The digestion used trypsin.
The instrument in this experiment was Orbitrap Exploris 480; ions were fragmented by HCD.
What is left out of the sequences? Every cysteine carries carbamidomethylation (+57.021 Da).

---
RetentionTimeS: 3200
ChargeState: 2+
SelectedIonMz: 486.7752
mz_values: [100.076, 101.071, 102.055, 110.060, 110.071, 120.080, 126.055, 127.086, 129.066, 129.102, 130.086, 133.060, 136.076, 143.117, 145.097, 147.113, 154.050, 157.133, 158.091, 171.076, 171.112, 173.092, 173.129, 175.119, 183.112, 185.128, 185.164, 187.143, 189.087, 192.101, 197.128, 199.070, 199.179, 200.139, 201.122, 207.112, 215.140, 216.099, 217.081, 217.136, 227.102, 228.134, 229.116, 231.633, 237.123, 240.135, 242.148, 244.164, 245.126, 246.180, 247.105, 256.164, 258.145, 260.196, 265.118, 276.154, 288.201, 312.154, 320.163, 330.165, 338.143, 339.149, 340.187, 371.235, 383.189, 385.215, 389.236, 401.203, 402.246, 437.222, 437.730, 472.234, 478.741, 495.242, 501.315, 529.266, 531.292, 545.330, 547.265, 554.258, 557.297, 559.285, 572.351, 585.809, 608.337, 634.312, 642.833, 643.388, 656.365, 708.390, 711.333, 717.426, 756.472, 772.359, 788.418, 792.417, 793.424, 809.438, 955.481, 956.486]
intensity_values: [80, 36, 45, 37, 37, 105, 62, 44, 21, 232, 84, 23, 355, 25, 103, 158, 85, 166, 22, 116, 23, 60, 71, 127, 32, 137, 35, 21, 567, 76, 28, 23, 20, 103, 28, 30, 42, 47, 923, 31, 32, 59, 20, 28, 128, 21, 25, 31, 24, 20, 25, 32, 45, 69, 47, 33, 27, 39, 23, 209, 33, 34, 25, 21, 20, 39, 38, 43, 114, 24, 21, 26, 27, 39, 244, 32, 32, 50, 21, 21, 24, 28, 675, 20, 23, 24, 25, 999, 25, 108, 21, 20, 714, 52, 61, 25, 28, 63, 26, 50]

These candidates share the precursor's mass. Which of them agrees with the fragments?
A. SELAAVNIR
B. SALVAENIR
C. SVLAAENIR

The answer is A, SELAAVNIR. b and y ions with a match: 10 for A, 5 for B and 5 for C.

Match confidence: 99%
Ions assigned:
643.39 y6
217.08 b2
756.47 y7
572.35 y5
189.09 a2
501.32 y4
330.17 b3
157.13 int(LA-28)
185.13 int(LA)
175.12 y1
402.25 y3
200.14 int(NI-28)
228.13 int(NI)
102.06 immonium E
401.20 b4
312.15 b3-18
385.22 y3-17
256.16 int(LAA)
288.20 y2
143.12 int(AV-28)
242.15 int(AAV)
171.11 int(AV)
199.07 b2-18
158.09 y1-17
383.19 b4-18